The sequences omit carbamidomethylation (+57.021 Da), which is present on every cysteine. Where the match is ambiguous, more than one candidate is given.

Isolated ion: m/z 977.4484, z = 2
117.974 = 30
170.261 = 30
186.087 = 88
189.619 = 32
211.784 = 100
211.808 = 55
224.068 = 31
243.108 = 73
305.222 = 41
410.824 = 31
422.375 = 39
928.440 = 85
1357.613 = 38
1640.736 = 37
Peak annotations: 186.087 b2 | 243.108 b3 | 928.440 y10 | 1357.613 y15 | 1640.736 y18
Putative peptide: NAGAPADTGAAEPGSGSEAAPR 60%
Neutral mass: 1952.882 Da

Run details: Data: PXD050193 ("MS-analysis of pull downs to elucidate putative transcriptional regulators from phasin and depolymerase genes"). Organism: Cupriavidus necator H16. Sample conditions: strain: Re2058/pCB113 (derived from H16); material: promoter pull-down eluate from crude protein extract; medium: mineral salts medium with canola oil and urea; treatment: promoter DNA pull-down. Digestion protease: trypsin. Spectrometer: Q Exactive HF. Fragment peaks have been charge-reduced to 1+ wherever their charge could be determined.